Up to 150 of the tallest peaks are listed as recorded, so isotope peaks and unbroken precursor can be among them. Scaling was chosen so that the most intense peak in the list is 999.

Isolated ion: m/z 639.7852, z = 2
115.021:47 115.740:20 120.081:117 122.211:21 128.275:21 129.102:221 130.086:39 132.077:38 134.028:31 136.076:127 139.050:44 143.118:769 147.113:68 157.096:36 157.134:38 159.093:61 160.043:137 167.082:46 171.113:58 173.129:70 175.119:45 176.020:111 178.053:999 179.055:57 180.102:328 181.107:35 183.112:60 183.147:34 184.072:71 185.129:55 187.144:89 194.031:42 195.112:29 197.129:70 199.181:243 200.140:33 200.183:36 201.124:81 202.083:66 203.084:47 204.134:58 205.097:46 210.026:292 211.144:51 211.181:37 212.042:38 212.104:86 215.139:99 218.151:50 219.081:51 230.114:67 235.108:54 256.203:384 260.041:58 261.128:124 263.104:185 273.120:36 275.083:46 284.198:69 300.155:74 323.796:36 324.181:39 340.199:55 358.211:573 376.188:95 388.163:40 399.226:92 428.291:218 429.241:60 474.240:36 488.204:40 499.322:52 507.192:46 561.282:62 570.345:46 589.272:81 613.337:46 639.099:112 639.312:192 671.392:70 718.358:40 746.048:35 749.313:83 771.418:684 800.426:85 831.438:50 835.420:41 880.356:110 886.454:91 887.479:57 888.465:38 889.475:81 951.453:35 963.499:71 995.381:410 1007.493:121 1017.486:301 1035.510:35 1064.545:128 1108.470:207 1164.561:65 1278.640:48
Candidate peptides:
  [Carbamidomethyl]-ILDMC[Carbamidomethyl]C[Carbamidomethyl]APGGK - fairly high, 85%
Formula: C51H87N15O17S3; Mass error: -0.6 ppm; Backbone bonds with an ion: 9 of 10; Protein's organism: Mus musculus; Measured neutral mass: 1277.556 Da
Assigned peaks: [(147.113, "y_1"), (204.134, "y_2"), (358.211, "y_4"), (429.241, "y_5"), (589.272, "y_6"), (749.313, "y_7"), (880.356, "y_8"), (995.381, "y_9"), (1108.470, "y_10"), (171.113, "b_1"), (284.198, "b_2"), (399.226, "b_3"), (129.102, "y_1-H2O"), (130.086, "y_1-NH3"), (340.199, "y_4-H2O"), (143.118, "a_1"), (256.203, "a_2"), (212.104, "int(PGG)")]

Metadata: Source organism: Mus musculus. Sample details: strain: EGFP-SSC cell line; material: spermatogonial stem cell lysate; time: 48 h differentiation co-culture; extract: biotin-streptavidin peptide pull-down, on-bead digest. Proteins were subjected to digestion with trypsin. Tandem mass spectra were obtained on Orbitrap Fusion Lumos. Where isotope peaks gave a fragment's charge, it was converted to its singly charged m/z.